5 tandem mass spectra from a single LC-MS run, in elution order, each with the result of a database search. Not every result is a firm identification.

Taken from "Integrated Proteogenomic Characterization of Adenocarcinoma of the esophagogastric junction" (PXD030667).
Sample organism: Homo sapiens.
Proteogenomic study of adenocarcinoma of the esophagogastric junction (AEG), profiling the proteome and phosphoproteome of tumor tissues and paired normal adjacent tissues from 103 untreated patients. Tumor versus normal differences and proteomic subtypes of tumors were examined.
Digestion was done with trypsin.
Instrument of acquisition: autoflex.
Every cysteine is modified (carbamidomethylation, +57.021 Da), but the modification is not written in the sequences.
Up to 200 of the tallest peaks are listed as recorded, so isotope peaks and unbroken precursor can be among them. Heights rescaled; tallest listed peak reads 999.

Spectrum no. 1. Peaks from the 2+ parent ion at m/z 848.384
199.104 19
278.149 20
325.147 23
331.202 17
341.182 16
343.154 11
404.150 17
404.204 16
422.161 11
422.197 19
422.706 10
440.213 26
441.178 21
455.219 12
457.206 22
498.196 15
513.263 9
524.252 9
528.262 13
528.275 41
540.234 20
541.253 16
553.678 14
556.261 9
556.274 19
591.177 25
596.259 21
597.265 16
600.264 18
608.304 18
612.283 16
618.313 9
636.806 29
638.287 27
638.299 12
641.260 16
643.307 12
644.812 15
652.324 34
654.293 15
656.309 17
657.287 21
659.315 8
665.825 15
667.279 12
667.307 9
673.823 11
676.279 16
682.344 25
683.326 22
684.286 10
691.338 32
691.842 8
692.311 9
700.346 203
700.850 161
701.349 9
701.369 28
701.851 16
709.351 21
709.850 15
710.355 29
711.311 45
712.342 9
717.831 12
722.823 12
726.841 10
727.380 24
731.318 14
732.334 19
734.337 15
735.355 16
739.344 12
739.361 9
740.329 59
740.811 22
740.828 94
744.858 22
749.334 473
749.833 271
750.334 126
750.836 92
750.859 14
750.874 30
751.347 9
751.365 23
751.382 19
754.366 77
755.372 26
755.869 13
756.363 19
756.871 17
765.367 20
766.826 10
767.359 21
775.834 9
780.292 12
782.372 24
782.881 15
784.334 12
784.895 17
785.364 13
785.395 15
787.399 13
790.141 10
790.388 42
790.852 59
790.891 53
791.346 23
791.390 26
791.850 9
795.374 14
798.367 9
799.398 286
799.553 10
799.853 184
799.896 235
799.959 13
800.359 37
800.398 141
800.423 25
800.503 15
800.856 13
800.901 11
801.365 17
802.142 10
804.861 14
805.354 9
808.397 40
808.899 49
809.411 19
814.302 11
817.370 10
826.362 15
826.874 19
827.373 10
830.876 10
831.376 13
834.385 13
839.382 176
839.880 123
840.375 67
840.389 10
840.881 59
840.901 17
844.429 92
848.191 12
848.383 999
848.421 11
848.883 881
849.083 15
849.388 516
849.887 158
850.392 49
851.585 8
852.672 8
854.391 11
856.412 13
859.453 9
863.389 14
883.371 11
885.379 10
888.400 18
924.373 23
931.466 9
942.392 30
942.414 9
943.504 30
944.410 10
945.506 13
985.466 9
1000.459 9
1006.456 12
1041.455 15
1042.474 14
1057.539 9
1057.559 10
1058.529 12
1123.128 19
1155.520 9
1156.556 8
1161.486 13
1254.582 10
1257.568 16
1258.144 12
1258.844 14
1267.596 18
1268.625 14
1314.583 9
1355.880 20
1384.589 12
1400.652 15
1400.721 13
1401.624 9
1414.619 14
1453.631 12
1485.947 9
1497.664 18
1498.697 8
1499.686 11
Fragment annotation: 331.202 is y3 +PSK | 498.196 is y4 +S(ph) | 654.293 is y5 +R | 711.311 is y6 +G | 885.379 is y8 +SS | 942.392 is y9 +G | 1041.455 is y10 +V | 1155.520 is y11 +N | 657.287 is y13++ +GT | 1497.664 is y15 +PS | 749.334 is y15++ | 799.853 is y16++ +T | 199.104 is b2 +PT | 440.213 is b5 +PSG | 541.253 is b6 +T | 754.366 is b8 +NV | 985.466 is b11 +GSS | 1042.474 is b12 +G | 787.399 is y8-H3PO4 | 844.429 is y9-H3PO4 | 924.373 is y9-H2O | 422.706 is y9-H3PO4++ | 943.504 is y10-H3PO4 | 1057.539 is y11-H3PO4 | 608.304 is y13-H3PO4++ | 700.346 is y15-H3PO4++ | 740.329 is y15-H2O++ | 740.828 is y15-NH3++ | 750.874 is y16-H3PO4++ | 790.852 is y16-H2O++ | 278.149 is b3-H2O | 422.197 is b5-H2O | 638.287 is b7-NH3 | 1267.596 is b14-H3PO4 | 766.826 is b16-NH3++ | 513.263 is a6 | 799.398 is parent-H3PO4++ | 839.382 is parent-H2O++ | 848.383 is parent++ | 700.850 is y15-H3PO4++ 13C | 701.349 is y15-H3PO4++ 13C2 | 701.851 is y15-H3PO4++ 13C3 | 749.833 is y15++ 13C | 750.334 is y15++ 13C2 | 750.836 is y15++ 13C3 | 751.382 is y16-H3PO4++ 13C | 755.372 is b8 13C | 799.896 is parent-H3PO4++ 13C | 800.359 is y16++ 13C | 800.398 is parent-H3PO4++ 13C2 | 839.880 is parent-H2O++ 13C | 840.375 is parent-H2O++ 13C2 | 840.389 is parent-H2O++ 13C2 | 840.881 is parent-H2O++ 13C3 | 848.883 is parent++ 13C | 849.388 is parent++ 13C2 | 849.887 is parent++ 13C3
Peptide: PTPSGTNVGSSGRS(ph)PSK
Conf.: 60%
Runners-up: PTPSGTNVGSSGRSPS(ph)K [35%]
The site of the modification is ambiguous.

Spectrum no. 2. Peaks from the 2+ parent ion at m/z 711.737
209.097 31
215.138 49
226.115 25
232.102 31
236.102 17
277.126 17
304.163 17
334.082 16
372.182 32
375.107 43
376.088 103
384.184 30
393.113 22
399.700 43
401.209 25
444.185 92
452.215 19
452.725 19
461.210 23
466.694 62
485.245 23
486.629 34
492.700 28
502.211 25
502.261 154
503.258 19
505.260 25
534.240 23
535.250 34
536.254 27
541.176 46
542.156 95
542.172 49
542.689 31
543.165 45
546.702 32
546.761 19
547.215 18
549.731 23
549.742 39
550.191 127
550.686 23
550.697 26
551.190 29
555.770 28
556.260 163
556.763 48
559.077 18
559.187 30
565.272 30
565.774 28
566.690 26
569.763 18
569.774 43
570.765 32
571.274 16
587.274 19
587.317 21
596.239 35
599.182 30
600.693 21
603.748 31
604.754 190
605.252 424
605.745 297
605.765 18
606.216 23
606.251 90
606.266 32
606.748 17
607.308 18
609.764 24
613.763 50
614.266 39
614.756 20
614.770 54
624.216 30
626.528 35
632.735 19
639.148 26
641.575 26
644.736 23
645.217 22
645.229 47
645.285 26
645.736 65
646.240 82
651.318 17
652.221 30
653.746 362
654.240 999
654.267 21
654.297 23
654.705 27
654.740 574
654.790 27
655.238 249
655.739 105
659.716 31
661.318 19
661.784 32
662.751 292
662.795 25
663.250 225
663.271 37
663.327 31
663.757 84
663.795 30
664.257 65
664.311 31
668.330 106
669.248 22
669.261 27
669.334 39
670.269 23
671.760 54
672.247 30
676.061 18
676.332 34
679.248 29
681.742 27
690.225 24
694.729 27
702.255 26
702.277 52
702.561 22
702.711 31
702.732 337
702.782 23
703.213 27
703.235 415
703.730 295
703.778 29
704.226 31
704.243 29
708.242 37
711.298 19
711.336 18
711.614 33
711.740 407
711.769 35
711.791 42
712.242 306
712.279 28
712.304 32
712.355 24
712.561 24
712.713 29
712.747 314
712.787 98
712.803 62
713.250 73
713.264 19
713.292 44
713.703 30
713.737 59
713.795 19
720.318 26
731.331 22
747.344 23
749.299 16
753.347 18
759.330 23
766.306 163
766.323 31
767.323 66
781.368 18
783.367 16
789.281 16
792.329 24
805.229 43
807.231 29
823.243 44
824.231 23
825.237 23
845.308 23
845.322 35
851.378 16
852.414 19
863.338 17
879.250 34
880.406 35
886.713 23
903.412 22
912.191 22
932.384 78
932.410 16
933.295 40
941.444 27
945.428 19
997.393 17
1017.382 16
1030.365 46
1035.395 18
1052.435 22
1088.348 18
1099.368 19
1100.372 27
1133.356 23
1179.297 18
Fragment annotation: 304.163 is y2 +ER | 502.261 is y4 +PT | 669.261 is y5 +S(ph) | 766.306 is y6 +P | 933.295 is y7 +S(ph) | 1030.365 is y8 +P | 599.182 is y9++ +S(ph) | 226.115 is b2 +QP | 393.113 is b3 +S(ph) | 571.274 is y5-H3PO4 | 652.221 is y5-NH3 | 668.330 is y6-H3PO4 | 932.384 is y8-H3PO4 | 466.694 is y8-H3PO4++ | 1099.368 is y9-H3PO4 | 550.191 is y9-H3PO4++ | 375.107 is b3-H2O | 376.088 is b3-NH3 | 559.187 is b5-H3PO4 | 639.148 is b5-H2O | 823.243 is b7-H3PO4 | 662.751 is parent-H3PO4++ | 702.732 is parent-H2O++ | 703.235 is parent-NH3++ | 711.740 is parent++ | 550.697 is y9-H3PO4++ 13C | 663.250 is parent-H3PO4++ 13C | 663.757 is parent-H3PO4++ 13C2 | 664.257 is parent-H3PO4++ 13C3 | 669.334 is y6-H3PO4 13C | 670.269 is y5 13C | 703.730 is parent-NH3++ 13C | 704.226 is parent-NH3++ 13C2 | 712.242 is parent++ 13C
Peptide: QPS(ph)PS(ph)PS(ph)PTER
Conf.: 99%
Runners-up: nothing close
Modifications: phosphorylation on S3, phosphorylation on S5 and phosphorylation on S7

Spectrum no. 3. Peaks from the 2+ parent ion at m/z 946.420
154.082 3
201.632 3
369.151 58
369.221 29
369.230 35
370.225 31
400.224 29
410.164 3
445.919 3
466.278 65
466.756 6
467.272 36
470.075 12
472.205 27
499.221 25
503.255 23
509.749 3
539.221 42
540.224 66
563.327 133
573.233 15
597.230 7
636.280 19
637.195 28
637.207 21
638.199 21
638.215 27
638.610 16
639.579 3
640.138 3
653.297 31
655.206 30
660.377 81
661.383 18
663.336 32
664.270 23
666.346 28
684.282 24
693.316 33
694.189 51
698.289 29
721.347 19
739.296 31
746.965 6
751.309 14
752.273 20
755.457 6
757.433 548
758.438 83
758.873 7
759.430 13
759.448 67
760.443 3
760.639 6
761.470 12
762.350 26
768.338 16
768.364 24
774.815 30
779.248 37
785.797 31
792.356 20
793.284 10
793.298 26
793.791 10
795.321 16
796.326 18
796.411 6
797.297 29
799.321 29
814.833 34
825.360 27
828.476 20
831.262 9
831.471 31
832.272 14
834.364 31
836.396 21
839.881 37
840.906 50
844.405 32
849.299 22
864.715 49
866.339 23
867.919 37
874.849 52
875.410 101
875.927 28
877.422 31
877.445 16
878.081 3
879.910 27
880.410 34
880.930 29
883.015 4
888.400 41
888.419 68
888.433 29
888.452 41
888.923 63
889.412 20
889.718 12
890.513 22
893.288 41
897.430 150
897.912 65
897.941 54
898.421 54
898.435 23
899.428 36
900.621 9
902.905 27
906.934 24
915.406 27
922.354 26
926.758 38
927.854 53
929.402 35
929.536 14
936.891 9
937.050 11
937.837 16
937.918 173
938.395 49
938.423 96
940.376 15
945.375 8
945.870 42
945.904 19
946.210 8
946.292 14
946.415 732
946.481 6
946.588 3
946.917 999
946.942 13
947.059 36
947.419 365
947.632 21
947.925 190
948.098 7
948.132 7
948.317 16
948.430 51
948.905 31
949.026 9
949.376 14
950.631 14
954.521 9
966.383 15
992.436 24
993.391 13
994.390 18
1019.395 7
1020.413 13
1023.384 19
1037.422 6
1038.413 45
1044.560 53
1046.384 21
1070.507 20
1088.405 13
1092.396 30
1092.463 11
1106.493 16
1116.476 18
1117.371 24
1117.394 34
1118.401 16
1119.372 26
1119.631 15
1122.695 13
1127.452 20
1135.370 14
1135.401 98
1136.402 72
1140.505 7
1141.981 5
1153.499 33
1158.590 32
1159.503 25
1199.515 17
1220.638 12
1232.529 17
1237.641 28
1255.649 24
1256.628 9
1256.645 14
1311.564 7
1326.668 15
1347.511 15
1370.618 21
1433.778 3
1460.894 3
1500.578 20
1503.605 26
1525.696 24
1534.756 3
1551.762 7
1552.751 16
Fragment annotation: 369.221 is y3 +PPR | 466.278 is y4 +P | 563.327 is y5 +P | 660.377 is y6 +P | 757.433 is y7 +P | 828.476 is y8 +A | 929.536 is y9 +T | 1158.590 is y11 +DN | 1255.649 is y12 +P | 762.350 is y14++ +TS(ph) | 834.364 is y16++ +SG | 902.905 is y17++ +H | 369.151 is b4 | 637.195 is b6 +TS(ph) | 1135.401 is b11 | 1237.641 is y12-H2O | 825.360 is y16-H2O++ | 539.221 is b6-H3PO4 | 636.280 is b7-H3PO4 | 751.309 is b8-H3PO4 | 831.262 is b8-H2O | 966.383 is b10-H3PO4 | 1037.422 is b11-H3PO4 | 1117.394 is b11-H2O | 897.430 is parent-H3PO4++ | 937.918 is parent-NH3++ | 946.415 is parent++ | 638.199 is b6 13C | 661.383 is y6 13C | 758.438 is y7 13C | 759.448 is y7 13C2 | 938.423 is parent-NH3++ 13C | 946.917 is parent++ 13C | 947.419 is parent++ 13C2 | 947.925 is parent++ 13C3 | 1118.401 is b11-H2O 13C | 1136.402 is b11 13C | 1256.645 is y12 13C
Peptide: SHSGTS(ph)PDNTAPPPPPPR
Conf.: 85%
Runners-up: SHSGT(ph)SPDNTAPPPPPPR [5%]
The site of the modification is ambiguous.
Modifications: phosphorylation on S6

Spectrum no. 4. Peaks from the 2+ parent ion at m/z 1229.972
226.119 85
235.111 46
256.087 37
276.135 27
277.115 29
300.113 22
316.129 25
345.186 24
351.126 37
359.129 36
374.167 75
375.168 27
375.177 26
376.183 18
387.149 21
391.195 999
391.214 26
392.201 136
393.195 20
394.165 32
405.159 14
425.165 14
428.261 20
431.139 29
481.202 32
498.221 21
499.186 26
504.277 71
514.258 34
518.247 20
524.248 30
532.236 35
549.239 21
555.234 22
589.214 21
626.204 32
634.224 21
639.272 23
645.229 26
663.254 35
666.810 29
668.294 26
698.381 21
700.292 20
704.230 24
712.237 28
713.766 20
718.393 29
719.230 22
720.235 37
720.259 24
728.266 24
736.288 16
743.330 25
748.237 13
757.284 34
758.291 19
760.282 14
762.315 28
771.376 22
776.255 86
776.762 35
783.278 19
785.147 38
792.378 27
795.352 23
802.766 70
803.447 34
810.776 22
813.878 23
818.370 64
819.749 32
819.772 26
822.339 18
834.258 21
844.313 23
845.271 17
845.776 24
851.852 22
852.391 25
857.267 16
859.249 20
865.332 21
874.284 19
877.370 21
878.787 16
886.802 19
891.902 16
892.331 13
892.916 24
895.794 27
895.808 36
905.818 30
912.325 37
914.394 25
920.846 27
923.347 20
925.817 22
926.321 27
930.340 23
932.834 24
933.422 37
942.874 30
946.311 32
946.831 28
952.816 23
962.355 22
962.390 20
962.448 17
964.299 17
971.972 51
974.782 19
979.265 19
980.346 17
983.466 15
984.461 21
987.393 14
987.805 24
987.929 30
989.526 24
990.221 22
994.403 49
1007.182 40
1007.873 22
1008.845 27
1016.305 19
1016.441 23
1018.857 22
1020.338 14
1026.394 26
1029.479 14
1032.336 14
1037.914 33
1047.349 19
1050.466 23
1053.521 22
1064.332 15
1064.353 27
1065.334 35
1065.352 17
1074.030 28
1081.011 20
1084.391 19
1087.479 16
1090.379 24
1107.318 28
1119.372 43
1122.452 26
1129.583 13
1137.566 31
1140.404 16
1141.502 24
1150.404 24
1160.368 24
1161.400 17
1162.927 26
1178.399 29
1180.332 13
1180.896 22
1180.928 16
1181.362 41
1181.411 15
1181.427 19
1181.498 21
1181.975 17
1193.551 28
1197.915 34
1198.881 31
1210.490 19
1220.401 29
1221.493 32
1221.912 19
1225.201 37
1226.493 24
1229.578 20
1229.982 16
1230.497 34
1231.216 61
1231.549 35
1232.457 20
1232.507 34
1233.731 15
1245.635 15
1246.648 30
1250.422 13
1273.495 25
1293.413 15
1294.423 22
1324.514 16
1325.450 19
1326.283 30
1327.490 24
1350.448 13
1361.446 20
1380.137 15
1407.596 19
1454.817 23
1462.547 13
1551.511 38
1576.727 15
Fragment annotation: 391.195 is y3 +PQF | 504.277 is y4 +I | 524.248 is b5 | 639.272 is b6 +D | 1064.353 is b9 +DET(ph) | 1178.399 is b10 +N | 1293.413 is b11 +D | 1551.511 is b13 +EE | 776.255 is b13++ | 819.772 is b14++ +S | 276.135 is y2-H2O | 277.115 is y2-NH3 | 374.167 is y3-NH3 | 736.288 is b7-H2O | 865.332 is b8-H2O | 1160.368 is b10-H2O | 810.776 is b14-H2O++ | 1150.404 is a10 | 405.159 is int(ESST) | 375.168 is y3-NH3 13C | 392.201 is y3 13C | 776.762 is b13++ 13C | 1065.352 is b9 13C | 1294.423 is b11 13C
Peptide: HLGSEDDET(ph)NDEESSTEIPQF
Conf.: 85%
Runners-up: nothing close
Modifications: phosphorylation on T9 | Cleavage: one end was not made by the enzyme

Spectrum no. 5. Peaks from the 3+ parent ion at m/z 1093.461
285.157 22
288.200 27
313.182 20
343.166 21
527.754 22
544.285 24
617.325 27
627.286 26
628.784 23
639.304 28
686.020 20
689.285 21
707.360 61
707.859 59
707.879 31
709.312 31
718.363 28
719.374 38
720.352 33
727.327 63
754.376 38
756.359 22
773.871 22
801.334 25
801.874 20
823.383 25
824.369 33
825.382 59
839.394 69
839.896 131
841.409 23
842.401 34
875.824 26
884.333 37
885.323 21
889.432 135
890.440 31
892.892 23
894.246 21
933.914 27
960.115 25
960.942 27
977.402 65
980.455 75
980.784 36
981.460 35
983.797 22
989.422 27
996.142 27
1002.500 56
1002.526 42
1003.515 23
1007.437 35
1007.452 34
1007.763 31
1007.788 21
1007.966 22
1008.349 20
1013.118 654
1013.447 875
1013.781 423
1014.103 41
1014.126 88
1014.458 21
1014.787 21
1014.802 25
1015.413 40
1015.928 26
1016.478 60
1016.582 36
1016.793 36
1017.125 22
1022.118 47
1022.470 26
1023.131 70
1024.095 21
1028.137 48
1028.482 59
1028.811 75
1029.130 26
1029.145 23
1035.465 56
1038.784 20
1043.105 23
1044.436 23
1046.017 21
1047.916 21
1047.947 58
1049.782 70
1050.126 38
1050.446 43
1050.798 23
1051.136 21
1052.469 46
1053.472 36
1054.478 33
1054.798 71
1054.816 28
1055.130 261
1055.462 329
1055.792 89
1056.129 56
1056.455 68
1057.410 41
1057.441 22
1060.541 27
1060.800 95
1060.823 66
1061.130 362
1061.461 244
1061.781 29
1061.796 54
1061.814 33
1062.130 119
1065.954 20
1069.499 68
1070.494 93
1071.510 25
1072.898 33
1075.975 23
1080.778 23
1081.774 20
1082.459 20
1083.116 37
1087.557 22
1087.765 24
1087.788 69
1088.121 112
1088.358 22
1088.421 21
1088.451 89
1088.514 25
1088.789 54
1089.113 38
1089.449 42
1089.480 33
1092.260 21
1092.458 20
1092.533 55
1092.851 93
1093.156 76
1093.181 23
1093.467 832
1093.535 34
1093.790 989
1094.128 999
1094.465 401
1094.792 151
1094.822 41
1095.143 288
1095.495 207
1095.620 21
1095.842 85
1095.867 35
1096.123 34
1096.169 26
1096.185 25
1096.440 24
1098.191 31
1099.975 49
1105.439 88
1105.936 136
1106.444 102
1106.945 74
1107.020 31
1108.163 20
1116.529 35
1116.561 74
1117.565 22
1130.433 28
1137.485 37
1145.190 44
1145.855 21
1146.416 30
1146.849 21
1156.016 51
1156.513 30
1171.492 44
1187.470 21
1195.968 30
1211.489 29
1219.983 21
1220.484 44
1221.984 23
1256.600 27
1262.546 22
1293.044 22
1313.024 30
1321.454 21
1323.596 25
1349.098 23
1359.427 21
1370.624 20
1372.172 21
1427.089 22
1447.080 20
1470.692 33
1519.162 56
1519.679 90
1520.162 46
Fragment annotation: 288.200 is y2 +IR | 617.325 is y5 +EEA | 718.363 is y6 +T | 889.432 is y8 +GN | 1002.526 is y9 +L | 1116.561 is y10 +N | 707.360 is y13++ +PSL | 839.394 is y15++ +PS(ph) | 1105.439 is y19++ | 1447.080 is y26++ | 1007.763 is y27+++ +K | 754.376 is b7 | 841.409 is b8 +S | 1069.499 is b10 +PM | 627.286 is b12++ +PS | 1047.916 is y18-H2O++ | 1096.440 is y19-H2O++ | 1262.546 is y23-H3PO4++ | 639.304 is b6-H2O | 823.383 is b8-H2O | 824.369 is b8-NH3 | 1052.469 is b10-NH3 | 884.333 is b16-H3PO4++ | 1072.898 is b19-H2O++ | 1130.433 is b20-NH3++ | 1060.800 is parent-H3PO4+++ | 1087.788 is parent-NH3+++ | 285.157 is int(NLG) | 707.859 is y13++ 13C | 839.896 is y15++ 13C | 890.440 is y8 13C | 1053.472 is b10-NH3 13C | 1054.478 is b10-NH3 13C2 | 1088.121 is parent-NH3+++ 13C | 1088.451 is parent-NH3+++ 13C2 | 1088.789 is parent-NH3+++ 13C3 | 1105.936 is y19++ 13C | 1106.444 is y19++ 13C2 | 1106.945 is y19++ 13C3 | 1117.565 is y10 13C
Peptide: QEKPSSPSPMPSS(ph)T(ph)PS(ph)PSLNLGNTEEAIR
Conf.: 40%
Runners-up: QEKPSSPSPMPS(ph)ST(ph)PS(ph)PSLNLGNTEEAIR [25%]; QEKPSSPSPMPS(ph)S(ph)TPS(ph)PSLNLGNTEEAIR [15%]
The site of the modification is ambiguous.